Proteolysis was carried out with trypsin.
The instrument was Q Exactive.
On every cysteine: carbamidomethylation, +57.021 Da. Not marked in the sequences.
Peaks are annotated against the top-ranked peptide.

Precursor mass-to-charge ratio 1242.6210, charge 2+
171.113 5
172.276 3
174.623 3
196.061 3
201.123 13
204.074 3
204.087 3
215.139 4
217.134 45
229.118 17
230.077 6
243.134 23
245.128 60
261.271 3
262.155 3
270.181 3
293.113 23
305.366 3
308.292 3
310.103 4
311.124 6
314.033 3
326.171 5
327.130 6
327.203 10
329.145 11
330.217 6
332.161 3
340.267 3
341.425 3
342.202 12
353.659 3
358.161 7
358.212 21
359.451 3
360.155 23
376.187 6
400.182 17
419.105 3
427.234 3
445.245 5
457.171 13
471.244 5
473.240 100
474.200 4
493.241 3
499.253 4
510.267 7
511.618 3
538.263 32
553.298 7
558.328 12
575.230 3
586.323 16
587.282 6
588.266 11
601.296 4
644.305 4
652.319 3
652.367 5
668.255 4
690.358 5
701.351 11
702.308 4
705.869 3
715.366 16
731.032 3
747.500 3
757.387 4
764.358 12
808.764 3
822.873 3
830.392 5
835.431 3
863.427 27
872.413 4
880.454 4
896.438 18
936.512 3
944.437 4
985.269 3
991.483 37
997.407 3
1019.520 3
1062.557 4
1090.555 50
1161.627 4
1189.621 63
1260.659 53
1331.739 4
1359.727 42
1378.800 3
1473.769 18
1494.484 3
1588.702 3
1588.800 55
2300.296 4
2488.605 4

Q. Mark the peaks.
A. 311.124 is y2 +EY; 652.319 is y5 +IDL; 896.438 is y7 +PF; 538.263 is b5; 764.358 is b7 +PE; 863.427 is b8 +V; 991.483 is b9 +Q; 1090.555 is b10 +V; 1189.621 is b11 +V; 1260.659 is b12 +A; 1359.727 is b13 +V; 1473.769 is b14 +N; 1588.800 is b15 +D; 293.113 is y2-H2O; 510.267 is a5; 835.431 is a8; 1062.557 is a10; 1161.627 is a11; 1331.739 is a13; 270.181 is VVA internal; 326.171 is PEV internal; 327.130 is NDP internal; 327.203 is VQV internal; 329.145 is VND internal; 342.202 is IDL internal; 358.161 is DLE internal; 358.212 is PFI internal; 360.155 is DPF internal; 376.187 is FID internal; 400.182 is AVND internal; 471.244 is IDLE internal; 473.240 is DPFI internal; 474.200 is NDPF internal; 553.298 is PEVQV internal; 586.323 is PFIDL internal; 652.367 is PEVQVV internal; 715.366 is PFIDLE internal

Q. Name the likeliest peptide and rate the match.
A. ASLEHPEVQVVAVNDPFIDLEY, probability 99%

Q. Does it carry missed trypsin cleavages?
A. None present.

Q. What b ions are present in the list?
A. b5, b7, b8, b9, b10, b11, b12, b13, b14 and b15.

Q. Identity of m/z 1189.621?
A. At m/z 1189.621 the ion is b11, which denotes the first 11 residues (ASLEHPEVQVV), charge 1+.